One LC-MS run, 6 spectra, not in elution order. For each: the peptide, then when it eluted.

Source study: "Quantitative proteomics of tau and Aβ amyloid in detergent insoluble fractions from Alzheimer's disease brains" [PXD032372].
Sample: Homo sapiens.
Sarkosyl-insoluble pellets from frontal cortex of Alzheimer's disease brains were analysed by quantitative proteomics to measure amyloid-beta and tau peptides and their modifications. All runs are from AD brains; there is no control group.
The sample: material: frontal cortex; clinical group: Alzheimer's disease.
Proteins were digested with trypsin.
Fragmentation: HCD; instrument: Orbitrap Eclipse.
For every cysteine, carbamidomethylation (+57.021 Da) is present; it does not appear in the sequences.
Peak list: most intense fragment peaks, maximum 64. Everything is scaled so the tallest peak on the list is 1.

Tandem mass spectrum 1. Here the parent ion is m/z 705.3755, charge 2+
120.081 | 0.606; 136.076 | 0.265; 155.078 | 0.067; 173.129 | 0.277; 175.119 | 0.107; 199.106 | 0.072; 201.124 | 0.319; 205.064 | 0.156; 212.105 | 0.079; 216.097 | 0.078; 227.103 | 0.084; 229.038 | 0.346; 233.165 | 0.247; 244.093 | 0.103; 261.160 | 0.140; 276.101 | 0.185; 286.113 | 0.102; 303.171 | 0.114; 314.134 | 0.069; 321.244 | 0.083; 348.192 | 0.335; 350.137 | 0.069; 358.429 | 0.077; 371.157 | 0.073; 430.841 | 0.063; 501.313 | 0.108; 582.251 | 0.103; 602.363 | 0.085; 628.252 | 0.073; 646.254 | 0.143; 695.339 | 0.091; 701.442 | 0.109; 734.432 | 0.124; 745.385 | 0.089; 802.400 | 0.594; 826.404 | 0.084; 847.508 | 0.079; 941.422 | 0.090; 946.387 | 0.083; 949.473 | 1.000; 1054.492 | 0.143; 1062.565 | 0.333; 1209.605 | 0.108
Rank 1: SLFIFGEDNIVR
How sure: 0.99
Identified fragments: imm F = 120.081, a2 = 173.129, y1 = 175.119, b2 = 201.124, int LF-CO = 233.165, int LF = 261.160, b3 = 348.192, y4 = 501.313, y6 = 745.385, y7 = 802.400, y8 = 949.473, y9 = 1062.565
RT (min): 96.7

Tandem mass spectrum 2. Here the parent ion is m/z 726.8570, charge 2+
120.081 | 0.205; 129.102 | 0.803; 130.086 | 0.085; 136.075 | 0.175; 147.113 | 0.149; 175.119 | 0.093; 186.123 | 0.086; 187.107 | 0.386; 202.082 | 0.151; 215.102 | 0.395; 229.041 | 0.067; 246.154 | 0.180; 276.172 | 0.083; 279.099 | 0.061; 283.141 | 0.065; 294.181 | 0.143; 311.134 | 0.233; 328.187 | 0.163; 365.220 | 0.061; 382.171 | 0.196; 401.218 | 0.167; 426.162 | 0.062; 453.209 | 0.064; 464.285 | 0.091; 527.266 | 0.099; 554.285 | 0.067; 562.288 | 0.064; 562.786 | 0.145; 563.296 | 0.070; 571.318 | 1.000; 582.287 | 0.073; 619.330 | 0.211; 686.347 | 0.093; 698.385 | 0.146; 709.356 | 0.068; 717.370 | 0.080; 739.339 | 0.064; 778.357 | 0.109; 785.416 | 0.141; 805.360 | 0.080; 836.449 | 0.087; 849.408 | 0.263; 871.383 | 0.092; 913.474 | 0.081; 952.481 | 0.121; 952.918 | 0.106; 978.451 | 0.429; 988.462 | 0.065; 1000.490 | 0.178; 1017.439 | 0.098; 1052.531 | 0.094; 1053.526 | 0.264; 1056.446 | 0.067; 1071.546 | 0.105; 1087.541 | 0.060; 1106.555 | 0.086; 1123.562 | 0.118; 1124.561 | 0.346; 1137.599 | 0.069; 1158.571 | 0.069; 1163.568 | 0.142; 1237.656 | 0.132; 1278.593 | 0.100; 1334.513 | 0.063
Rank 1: [Gln->pyro-Glu]-QQAAASQSPSLPER
How sure: 0.99
Identified fragments: y1 = 175.119, a3 = 283.141, b3 = 311.134, b4 = 382.171, y3 = 401.218, b5 = 453.209, y10-H2O++ = 527.266, y11-H2O++ = 562.786, y6 = 698.385, y7 = 785.416, y8 = 913.474, y10-H2O = 1053.526, y10 = 1071.546, y11-H2O = 1124.561, b13 = 1278.593
Apparently also in the isolation window: KFYDANYDGKEYDPVEAR, 3+, precursor 727.34. Ions: y2 = 246.154, b2 = 276.172, y5 = 571.318, y6 = 686.347, b6 = 739.339, y7 = 849.408, y8 = 978.451, y9 = 1106.555, y10 = 1163.568
RT (min): 51.9

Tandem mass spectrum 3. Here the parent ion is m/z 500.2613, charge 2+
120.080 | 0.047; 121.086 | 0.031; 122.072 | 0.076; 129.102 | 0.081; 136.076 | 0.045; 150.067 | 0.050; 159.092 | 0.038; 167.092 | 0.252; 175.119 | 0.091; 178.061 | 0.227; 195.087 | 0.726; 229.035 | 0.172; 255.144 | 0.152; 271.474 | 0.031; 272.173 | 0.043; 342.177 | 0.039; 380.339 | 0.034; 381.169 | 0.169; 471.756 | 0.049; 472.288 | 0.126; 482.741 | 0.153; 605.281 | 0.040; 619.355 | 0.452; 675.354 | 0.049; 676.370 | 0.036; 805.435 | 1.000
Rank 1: GHWFLSPR
How sure: 0.99
Identified fragments: imm F = 120.080, imm W = 159.092, a2 = 167.092, y1 = 175.119, b2 = 195.087, y2-NH3 = 255.144, y2 = 272.173, y3-NH3 = 342.177, b3 = 381.169, y7++ = 471.756, y4 = 472.288, y5 = 619.355, y6 = 805.435
RT (min): 52.2

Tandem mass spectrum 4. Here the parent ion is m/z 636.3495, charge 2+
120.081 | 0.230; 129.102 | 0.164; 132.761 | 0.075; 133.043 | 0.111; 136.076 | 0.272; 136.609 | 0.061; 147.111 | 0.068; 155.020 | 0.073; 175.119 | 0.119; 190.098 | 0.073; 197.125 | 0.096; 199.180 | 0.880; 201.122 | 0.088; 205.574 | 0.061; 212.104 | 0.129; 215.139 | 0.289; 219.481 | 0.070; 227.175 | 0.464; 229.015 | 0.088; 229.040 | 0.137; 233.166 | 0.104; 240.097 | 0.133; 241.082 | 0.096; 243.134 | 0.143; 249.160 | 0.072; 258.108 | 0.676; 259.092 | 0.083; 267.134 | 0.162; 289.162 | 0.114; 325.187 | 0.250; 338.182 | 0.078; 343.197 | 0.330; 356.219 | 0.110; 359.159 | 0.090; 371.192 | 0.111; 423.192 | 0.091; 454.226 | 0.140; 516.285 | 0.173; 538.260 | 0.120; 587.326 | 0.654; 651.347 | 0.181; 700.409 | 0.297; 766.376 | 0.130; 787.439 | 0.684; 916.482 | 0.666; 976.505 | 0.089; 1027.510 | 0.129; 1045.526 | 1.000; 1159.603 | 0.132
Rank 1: LLEESIANLNR
How sure: 0.99
Identified fragments: y1 = 175.119, a2 = 199.180, int SI = 201.122, int LE-CO = 215.139, b2 = 227.175, int EE-H2O = 241.082, int LE = 243.134, int EE = 259.092, y2 = 289.162, b3 = 356.219, y4 = 516.285, y5 = 587.326, y6 = 700.409, y7 = 787.439, y8 = 916.482, y9-H2O = 1027.510, y9 = 1045.526
RT (min): 65.3

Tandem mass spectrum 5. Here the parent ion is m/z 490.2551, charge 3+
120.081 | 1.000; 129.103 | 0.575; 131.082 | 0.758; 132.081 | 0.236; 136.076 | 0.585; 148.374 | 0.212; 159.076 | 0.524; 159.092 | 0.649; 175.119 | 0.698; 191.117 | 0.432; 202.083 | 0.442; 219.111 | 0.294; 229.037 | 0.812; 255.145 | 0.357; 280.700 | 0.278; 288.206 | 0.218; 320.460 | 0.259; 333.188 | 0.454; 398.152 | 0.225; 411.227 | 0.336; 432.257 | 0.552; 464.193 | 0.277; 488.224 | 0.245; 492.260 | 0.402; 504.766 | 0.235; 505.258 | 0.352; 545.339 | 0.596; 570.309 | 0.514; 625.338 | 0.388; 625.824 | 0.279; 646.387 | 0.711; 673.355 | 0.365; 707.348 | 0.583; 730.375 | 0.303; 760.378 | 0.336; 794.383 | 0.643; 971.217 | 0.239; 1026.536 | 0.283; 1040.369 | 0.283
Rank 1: SNQLENHTIVGTR
How sure: 0.99
Identified fragments: y1 = 175.119, b2 = 202.083, y3 = 333.188, y4 = 432.257, y9-H2O++ = 504.766, y9-NH3++ = 505.258, y5 = 545.339, y10++ = 570.309, y11-H2O++ = 625.338, y11-NH3++ = 625.824, y6 = 646.387, y9 = 1026.536
RT (min): 32.5

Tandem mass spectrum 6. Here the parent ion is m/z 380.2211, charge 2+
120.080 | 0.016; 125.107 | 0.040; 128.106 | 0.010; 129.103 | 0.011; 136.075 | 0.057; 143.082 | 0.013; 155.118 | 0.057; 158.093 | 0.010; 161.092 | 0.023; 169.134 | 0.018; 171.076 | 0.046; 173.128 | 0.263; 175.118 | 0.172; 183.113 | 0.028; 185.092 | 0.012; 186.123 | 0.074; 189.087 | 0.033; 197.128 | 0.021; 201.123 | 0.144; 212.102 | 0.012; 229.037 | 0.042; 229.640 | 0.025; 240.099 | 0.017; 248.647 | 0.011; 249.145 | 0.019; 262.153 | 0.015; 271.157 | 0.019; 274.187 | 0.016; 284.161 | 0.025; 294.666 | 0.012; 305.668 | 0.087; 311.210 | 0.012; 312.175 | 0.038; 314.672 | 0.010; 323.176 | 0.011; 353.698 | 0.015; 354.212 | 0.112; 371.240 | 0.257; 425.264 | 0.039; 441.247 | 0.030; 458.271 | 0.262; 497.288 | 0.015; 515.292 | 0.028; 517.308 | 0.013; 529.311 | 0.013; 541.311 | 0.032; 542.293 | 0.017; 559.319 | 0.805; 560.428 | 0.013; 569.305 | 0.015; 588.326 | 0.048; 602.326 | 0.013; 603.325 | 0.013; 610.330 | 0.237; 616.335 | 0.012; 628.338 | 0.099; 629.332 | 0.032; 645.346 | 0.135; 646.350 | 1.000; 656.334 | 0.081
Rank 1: LSTSPVR
How sure: 0.99
Identified fragments: y1-NH3 = 158.093, int ST-CO = 161.092, int PV-CO = 169.134, int ST-H2O = 171.076, a2 = 173.128, y1 = 175.118, b2-H2O = 183.113, int SP = 185.092, int ST = 189.087, int PV = 197.128, b2 = 201.123, y4++ = 229.640, y5-H2O++ = 271.157, y2 = 274.187, b3-H2O = 284.161, y6-H2O++ = 314.672, y3-NH3 = 354.212, y3 = 371.240, y4-NH3 = 441.247, y4 = 458.271, y5-H2O = 541.311, y5-NH3 = 542.293, y5 = 559.319, y6-H2O = 628.338, y6 = 646.350
RT (min): 24.0